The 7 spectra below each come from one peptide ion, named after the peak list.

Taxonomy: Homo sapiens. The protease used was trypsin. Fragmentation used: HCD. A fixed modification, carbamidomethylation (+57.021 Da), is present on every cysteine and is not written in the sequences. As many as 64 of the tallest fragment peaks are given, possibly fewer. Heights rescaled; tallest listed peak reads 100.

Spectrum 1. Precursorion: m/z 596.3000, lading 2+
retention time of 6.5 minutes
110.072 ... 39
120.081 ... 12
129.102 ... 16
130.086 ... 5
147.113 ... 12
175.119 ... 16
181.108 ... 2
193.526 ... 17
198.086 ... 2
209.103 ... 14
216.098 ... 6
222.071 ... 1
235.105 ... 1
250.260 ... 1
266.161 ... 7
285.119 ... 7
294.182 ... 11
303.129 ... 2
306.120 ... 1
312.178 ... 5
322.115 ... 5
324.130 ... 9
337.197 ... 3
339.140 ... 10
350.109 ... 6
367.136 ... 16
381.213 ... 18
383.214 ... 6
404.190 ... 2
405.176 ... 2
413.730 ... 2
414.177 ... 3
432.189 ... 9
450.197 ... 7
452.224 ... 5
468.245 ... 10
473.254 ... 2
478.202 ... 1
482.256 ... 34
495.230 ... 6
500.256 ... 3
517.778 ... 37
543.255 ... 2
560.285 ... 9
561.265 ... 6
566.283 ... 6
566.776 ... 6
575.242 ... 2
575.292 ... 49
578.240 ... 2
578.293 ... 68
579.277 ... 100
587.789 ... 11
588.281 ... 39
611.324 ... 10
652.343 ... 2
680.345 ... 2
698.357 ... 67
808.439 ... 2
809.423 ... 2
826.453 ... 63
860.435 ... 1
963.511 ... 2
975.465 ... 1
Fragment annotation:
y1 +R: 175.119
y2 +H: 312.178
y3 +A: 383.214
y5 +EV: 611.324
y6 +S: 698.357
y7 +K: 826.453
y7(2+): 413.730
y8 +H: 963.511
y8(2+): 482.256
y9(2+) +A: 517.778
y6-H2O: 680.345
y7-H2O: 808.439
y7-NH3: 809.423
y8-H2O(2+): 473.254
int(AHK): 337.197
imm H: 110.072
Sequences that fit:
#1 (+42.01)-DAHKSEVAHR [0.99]
Calculated mass: 1190.5792 Da

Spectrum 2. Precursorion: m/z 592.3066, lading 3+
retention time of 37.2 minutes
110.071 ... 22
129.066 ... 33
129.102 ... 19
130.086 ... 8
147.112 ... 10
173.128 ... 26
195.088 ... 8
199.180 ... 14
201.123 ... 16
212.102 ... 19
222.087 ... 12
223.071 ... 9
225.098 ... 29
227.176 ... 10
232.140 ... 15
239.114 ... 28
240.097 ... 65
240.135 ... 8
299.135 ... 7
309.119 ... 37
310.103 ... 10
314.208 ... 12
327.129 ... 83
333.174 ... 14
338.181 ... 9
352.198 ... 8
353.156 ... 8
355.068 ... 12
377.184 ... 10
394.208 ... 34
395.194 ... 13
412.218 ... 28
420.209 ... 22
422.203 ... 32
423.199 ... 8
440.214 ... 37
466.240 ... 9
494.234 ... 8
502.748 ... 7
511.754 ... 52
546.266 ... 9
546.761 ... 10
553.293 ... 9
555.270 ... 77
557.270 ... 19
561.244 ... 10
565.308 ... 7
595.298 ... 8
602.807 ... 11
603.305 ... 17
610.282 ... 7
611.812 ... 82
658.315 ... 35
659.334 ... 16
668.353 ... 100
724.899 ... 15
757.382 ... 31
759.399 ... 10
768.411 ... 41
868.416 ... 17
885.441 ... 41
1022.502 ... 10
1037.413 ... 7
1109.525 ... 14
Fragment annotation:
y1 +K: 147.112
y3 +GE: 333.174
y4 +S: 420.209
y5 +H: 557.270
y6 +T: 658.315
y7 +V: 757.382
y8 +Q: 885.441
y9 +H: 1022.502
y9(2+): 511.754
y10 +S: 1109.525
y10(2+): 555.270
y11(2+) +L: 611.812
y12(2+) +L: 668.353
y13(2+) +L: 724.899
y14(2+) +S: 768.411
b2 +(-17.03)-QQ: 240.097
b3 +S: 327.129
b4 +L: 440.214
b5 +L: 553.293
y1-H2O: 129.102
y1-NH3: 130.086
y8-NH3: 868.416
y9-H2O(2+): 502.748
y10-H2O(2+): 546.266
y10-NH3(2+): 546.761
y11-H2O(2+): 602.807
y14-H2O(2+): 759.399
b2-H2O: 222.087
b2-NH3: 223.071
b3-H2O: 309.119
b3-NH3: 310.103
b4-H2O: 422.203
a2: 212.102
a3: 299.135
a4: 412.218
int(SL-CO): 173.128
int(LL-CO): 199.180
int(SL): 201.123
int(SH): 225.098
int(LL): 227.176
int(TH): 239.114
int(SLL): 314.208
int(LSH): 338.181
int(SHQ): 353.156
int(LSHQ): 466.240
imm H: 110.071
Sequences that fit:
#1 (-17.03)-QQSLLLSHQVTHSGEK [0.99]
Calculated mass: 1773.9010 Da

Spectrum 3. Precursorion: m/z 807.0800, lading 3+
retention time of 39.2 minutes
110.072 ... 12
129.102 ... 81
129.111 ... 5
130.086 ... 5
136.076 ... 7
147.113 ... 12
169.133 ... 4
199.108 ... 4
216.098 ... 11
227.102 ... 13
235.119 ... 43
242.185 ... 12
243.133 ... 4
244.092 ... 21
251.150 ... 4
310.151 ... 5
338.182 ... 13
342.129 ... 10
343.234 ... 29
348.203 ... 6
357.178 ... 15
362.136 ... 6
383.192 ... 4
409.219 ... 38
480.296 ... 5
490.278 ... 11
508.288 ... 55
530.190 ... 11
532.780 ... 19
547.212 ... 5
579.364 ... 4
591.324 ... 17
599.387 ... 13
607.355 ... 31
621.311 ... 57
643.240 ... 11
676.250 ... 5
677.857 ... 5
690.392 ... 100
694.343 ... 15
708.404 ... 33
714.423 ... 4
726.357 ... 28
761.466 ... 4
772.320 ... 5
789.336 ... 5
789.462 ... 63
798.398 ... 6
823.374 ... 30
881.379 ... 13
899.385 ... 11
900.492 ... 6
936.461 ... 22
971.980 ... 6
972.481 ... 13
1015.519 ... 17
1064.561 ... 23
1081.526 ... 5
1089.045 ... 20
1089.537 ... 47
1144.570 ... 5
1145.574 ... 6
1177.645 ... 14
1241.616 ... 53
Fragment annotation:
y1 +K: 147.113
y3 +PV: 343.234
y5 +KQ: 599.387
y6 +D: 714.423
y7 +W: 900.492
y8 +D: 1015.519
y9 +E: 1144.570
y10 +P: 1241.616
y10(2+): 621.311
y11(2+) +L: 677.857
y16(2+): 971.980
y18(2+) +PH: 1089.045
y18(3+): 726.357
b2 +IK: 242.185
b9: 1064.561
b9(2+): 532.780
b10 +L: 1177.645
y1-H2O: 129.102
y1-NH3: 130.086
int(PED): 342.129
int(PHL): 348.203
int(PEDWD): 643.240
imm H: 110.072
y16(2+) 13C: 972.481
y9 13C: 1145.574
Sequences that fit:
#1 IKPHLMSQELPEDWDKQPVK picked at isotope +1 [0.90]
Calculated mass: 2417.2413 Da

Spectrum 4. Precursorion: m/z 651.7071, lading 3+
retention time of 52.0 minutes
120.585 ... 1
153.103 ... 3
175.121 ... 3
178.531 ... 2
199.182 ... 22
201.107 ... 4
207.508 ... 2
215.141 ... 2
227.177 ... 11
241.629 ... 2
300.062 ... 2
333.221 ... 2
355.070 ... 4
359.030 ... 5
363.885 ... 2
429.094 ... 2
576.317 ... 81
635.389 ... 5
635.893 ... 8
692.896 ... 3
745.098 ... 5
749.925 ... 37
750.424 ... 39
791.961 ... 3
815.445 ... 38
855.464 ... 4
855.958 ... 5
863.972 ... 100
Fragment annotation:
y1 +R: 175.121
y10(2+): 635.389
y12(2+) +ND: 749.925
y13(2+) +M: 815.445
y14(2+) +P: 863.972
y14(3+): 576.317
b2 +LL: 227.177
y14-NH3(2+): 855.464
a2: 199.182
int(TI): 215.141
y12(2+) 13C: 750.424
y14-NH3(2+) 13C: 855.958
Sequences that fit:
#1 LLPMNDQIRELQTIIR [0.90]
Calculated mass: 1952.0877 Da

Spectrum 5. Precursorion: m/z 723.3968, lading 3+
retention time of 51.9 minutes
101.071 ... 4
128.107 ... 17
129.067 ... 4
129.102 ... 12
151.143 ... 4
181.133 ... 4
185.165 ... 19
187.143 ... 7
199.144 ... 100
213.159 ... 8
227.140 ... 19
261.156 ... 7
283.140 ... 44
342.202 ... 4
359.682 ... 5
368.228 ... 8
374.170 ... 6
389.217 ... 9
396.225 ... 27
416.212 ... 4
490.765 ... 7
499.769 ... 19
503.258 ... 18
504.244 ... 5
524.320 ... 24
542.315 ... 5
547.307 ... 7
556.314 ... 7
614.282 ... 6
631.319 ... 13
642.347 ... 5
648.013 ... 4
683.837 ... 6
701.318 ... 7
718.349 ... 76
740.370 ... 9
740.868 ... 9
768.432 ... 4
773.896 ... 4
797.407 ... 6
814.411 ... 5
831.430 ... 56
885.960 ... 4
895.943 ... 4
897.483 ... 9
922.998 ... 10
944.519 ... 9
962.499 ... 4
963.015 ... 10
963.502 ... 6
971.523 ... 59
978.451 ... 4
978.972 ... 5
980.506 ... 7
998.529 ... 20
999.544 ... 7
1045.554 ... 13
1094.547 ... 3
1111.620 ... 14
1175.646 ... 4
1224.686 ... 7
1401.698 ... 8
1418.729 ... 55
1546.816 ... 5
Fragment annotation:
y3 +GGK: 261.156
y4 +Q: 389.217
y5 +N: 503.258
y6 +Q: 631.319
y7 +S: 718.349
y7(2+): 359.682
y8 +L: 831.430
y9 +L: 944.519
y10 +T: 1045.554
y13 +PFE: 1418.729
y14 +K: 1546.816
y17(2+) +GQL: 922.998
y18(2+) +P: 971.523
b2 +(+42.01)-AL: 227.140
y1-H2O: 129.102
y6-NH3: 614.282
y7-NH3: 701.318
y8-NH3: 814.411
y13-NH3: 1401.698
y16-NH3(2+): 885.960
y18-NH3(2+): 963.015
a2: 199.144
int(PGQ): 283.140
int(PFE): 374.170
int(LPGQ): 396.225
int(PGQLK): 524.320
imm Q: 101.071
Sequences that fit:
#1 (+42.01)-ALPGQLKPFETLLSQNQGGK [0.99]
Calculated mass: 2167.1637 Da

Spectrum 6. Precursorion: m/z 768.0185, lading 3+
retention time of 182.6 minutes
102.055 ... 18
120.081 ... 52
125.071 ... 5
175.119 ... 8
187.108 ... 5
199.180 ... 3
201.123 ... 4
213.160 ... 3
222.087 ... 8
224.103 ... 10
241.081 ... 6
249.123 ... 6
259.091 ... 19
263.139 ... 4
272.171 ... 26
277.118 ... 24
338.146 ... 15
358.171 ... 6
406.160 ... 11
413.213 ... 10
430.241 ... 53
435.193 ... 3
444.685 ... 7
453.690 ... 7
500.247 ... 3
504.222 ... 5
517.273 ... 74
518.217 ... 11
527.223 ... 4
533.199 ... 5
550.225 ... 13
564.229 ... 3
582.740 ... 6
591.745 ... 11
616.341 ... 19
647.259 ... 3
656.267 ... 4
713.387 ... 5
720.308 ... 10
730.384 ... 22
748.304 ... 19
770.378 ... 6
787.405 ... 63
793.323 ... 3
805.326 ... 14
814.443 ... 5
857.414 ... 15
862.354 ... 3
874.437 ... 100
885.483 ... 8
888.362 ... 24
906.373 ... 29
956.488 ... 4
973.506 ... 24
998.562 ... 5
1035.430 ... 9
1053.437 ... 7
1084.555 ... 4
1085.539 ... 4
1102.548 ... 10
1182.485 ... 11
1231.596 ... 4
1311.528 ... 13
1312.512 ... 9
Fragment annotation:
y1 +R: 175.119
y4 +PGT: 430.241
y5 +S: 517.273
y6 +V: 616.341
y7 +N: 730.384
y8 +G: 787.405
y9 +S: 874.437
y10 +V: 973.506
y11 +E: 1102.548
y12 +E: 1231.596
y4-NH3: 413.213
y5-NH3: 500.247
y8-NH3: 770.378
y9-NH3: 857.414
y10-NH3: 956.488
b6-H2O: 748.304
b7-H2O: 805.326
b8-H2O: 906.373
b9-H2O: 1053.437
b10-H2O: 1182.485
b11-H2O: 1311.528
b11-NH3: 1312.512
int(VS): 187.108
int(EE-H2O): 241.081
int(TF): 249.123
int(EE): 259.091
int(FE): 277.118
int(VSGN): 358.171
int(FEE): 406.160
imm E: 102.055
imm F: 120.081
Sequences that fit:
#1 (+42.01)-PNNPDWGTFEEVSGNVSPGTR [0.99]
Calculated mass: 2301.0298 Da

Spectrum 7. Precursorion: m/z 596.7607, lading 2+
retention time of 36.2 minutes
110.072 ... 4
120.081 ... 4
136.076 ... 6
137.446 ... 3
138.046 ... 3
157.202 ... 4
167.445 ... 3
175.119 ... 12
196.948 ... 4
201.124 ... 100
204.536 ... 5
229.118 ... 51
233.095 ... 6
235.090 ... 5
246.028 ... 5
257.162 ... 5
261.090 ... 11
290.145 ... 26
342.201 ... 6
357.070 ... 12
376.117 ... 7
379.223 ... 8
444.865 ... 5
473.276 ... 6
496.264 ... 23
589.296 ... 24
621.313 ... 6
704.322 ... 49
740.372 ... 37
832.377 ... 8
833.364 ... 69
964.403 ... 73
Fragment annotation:
y1 +R: 175.119
y2 +N(+0.98): 290.145
y5 +AID: 589.296
y6 +D: 704.322
y7 +E: 833.364
y8 +M: 964.403
b2 +DI: 229.118
a2: 201.124
int(ME-CO): 233.095
int(ME): 261.090
int(MED): 376.117
Sequences that fit:
#1 DIMEDAIDN(+0.98)R [0.99]
Calculated mass: 1191.5078 Da